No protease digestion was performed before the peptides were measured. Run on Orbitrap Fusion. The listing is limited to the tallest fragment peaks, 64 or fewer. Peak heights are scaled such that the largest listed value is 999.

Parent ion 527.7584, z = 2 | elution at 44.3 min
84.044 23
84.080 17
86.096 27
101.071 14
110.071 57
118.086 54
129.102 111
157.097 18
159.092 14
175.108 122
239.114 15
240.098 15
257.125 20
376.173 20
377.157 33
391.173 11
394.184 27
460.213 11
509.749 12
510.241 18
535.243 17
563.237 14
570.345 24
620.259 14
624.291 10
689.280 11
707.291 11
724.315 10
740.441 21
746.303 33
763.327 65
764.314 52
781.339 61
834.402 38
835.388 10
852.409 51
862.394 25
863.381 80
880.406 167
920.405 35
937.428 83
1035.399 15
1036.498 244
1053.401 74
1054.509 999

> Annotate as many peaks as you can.
84.044 (Q-NH3 immonium); 101.071 (a1+); 110.071 (H immonium); 118.086 (y1+); 157.097 (y2-H2O+); 159.092 (W immonium); 175.108 (y2+); 239.114 (b2-H2O+); 240.098 (b2-NH3+); 257.125 (b2+); 376.173 (b3-H2O+); 377.157 (b3-NH3+); 391.173 (b7++); 394.184 (b3+); 460.213 (b9-H2O++); 563.237 (b4-NH3+); 620.259 (b5-NH3+); 707.291 (b6-NH3+); 724.315 (b6+); 763.327 (b7-H2O+); 764.314 (b7-NH3+); 781.339 (b7+); 852.409 (a8+); 862.394 (b8-H2O+); 863.381 (b8-NH3+); 880.406 (b8+); 920.405 (b9-NH3+); 937.428 (b9+); 1054.509 (p+)

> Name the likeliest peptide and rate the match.
1. QQHWGSGVGV (confidence 99%)

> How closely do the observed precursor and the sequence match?
Referenced to the computed m/z of 527.7569, the error is +2.9 ppm.

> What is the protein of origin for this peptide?
DNA polymerase delta subunit 2 (POLD2, P49005), residues 70 to 79.